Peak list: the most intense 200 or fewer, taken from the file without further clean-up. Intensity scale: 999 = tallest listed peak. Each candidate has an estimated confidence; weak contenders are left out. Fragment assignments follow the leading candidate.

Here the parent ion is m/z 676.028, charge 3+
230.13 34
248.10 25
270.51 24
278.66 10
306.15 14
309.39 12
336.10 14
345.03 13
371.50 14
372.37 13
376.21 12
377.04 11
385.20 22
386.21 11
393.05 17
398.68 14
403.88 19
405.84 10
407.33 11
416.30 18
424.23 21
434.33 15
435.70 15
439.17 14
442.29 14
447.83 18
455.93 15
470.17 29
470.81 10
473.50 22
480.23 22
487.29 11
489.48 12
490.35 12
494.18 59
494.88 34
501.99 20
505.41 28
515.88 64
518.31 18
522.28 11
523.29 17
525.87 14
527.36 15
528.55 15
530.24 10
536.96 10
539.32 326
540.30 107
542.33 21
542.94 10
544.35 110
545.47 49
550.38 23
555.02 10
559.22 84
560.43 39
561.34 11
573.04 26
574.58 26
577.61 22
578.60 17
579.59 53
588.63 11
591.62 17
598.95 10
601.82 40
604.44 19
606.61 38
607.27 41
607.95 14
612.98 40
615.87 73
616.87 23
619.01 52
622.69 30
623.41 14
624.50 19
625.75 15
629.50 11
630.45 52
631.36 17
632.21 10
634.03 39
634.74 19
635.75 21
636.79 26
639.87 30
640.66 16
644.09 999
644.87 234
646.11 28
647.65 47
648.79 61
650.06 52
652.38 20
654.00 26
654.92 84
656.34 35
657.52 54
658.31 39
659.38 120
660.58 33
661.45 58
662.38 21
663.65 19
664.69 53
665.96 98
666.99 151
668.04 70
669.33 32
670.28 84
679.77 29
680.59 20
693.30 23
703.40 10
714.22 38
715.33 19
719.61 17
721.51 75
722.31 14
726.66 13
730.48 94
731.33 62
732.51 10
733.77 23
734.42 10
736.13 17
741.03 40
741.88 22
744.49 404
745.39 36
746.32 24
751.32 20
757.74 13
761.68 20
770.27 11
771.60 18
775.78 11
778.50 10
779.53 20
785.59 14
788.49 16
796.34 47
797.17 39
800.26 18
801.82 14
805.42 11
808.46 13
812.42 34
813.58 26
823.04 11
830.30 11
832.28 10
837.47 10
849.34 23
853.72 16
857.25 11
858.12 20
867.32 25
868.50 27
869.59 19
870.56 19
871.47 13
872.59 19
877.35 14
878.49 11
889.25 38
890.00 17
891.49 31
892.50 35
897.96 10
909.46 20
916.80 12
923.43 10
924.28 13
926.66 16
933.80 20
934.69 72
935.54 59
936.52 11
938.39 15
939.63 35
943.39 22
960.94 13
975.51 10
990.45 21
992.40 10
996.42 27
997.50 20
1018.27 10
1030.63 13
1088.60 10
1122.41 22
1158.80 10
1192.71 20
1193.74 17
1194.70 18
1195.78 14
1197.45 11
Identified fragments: y3 385.20, y5 539.32, b9²⁺ 559.22, b12²⁺ 744.49, parent-H2O³⁺ 670.28, y5+i 540.30
Sequence: [TMT6plex]-RPTSAAGC[Carbamidomethyl]SLQEPGPLR (very high, 99%)
Molecular formula: C82[13C]4H145N26[15N]O27S
Calculated monoisotopic mass: 2025.0628 Da
Share of listed intensity explained: 14%
Source protein: Protein Shroom3 (SHROOM3, Q8TF72)
Taxon: Homo sapiens
Order taken from the database: R1-S9, L10-E12, P13-G14, P15-R17

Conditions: The sample was obtained from Homo sapiens. Proteins were proteolysed with trypsin. Instrument: Orbitrap Fusion (fragmentation by CID). Low-resolution MS/MS; allow 0.5 m/z on fragment masses.